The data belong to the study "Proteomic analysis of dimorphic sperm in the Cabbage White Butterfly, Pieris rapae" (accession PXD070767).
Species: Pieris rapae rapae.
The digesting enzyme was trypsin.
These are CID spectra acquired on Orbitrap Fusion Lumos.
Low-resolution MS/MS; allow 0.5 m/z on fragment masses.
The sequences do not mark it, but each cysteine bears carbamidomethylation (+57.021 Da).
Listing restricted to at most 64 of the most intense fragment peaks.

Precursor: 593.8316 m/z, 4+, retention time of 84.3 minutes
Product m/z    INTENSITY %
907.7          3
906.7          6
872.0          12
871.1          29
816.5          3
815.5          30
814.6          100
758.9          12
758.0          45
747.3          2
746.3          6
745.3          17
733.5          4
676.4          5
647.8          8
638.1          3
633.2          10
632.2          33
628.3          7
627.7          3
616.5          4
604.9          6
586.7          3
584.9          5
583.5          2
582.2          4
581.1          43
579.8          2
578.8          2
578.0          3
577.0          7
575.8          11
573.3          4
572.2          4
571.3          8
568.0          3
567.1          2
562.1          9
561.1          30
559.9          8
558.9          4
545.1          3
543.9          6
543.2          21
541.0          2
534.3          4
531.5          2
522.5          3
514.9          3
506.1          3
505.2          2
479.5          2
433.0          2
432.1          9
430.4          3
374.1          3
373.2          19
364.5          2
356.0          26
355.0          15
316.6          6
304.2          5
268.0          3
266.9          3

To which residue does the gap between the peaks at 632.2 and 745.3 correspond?
Measured gap 113.1 versus residue mass 113.1: a match to leucine or isoleucine (L/I).

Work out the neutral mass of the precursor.
2371.297 Da [(m/z − 1.00728) × 4].

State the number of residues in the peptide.
Residue count: 20.

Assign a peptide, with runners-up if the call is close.
KKVDVLSEELLPYIIAEQER
Reliability: secure

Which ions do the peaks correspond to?
373.2	y6^2+
432.1	y3
433.0	y3 13C
543.2	y4-18 or b14^3+
561.1	y4
562.1	y4 13C
571.3	b10^2+
581.1	b15^3+
632.2	y5
633.2	y5 13C
676.4	b12^2+
745.3	y6
746.3	y6 13C
758.0	b13^2+
814.6	b14^2+
871.1	b15^2+

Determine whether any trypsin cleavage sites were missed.
n = 2; after K1 and K2.

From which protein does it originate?
Uncharacterized protein (PIBRA_LOCUS9432, A0A9P0TKD3, Pieris brassicae), residues 68 to 87 (shared; other genes: 1).

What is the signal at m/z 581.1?
That peak, m/z 581.1, is b15^3+: the first 15 residues (KKVDVLSEELLPYII), charge 3+.